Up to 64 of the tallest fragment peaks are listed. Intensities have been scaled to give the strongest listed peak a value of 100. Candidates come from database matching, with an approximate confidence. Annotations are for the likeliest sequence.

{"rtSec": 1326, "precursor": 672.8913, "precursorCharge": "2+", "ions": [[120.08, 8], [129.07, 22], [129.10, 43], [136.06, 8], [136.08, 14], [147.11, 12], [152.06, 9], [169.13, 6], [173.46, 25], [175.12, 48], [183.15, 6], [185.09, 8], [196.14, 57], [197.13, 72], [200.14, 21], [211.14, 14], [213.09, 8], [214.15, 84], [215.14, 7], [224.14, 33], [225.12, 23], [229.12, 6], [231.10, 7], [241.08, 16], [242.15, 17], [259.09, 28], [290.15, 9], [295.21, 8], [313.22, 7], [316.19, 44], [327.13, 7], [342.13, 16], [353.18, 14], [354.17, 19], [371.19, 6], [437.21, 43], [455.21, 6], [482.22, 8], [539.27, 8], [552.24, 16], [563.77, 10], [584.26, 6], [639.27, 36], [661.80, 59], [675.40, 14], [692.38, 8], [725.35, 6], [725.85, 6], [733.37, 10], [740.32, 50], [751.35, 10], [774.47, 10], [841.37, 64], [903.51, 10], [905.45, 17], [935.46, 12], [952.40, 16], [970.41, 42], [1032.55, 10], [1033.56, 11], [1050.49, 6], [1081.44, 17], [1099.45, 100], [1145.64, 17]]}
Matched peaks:
| m/z | ion |
|---|---|
| 147.11 | y1 +K |
| 675.40 | y7 |
| 774.47 | y8 +V |
| 903.51 | y9 +E |
| 1032.55 | y10 +E |
| 1145.64 | y11 +L |
| 200.14 | b2 +AK |
| 313.22 | b3 +L |
| 129.10 | y1-H2O |
| 295.21 | b3-H2O |
| 1033.56 | y10 iso1 |
Interpretation: AKLEEVGATVTVK
ID confidence: highly likely, 90%
Calculated monoisotopic mass: 1343.7660 Da

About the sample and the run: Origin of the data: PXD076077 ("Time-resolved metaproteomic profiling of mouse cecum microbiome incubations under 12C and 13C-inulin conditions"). The sample was digested using trypsin. MS instrument: Orbitrap Fusion | fragmentation: HCD.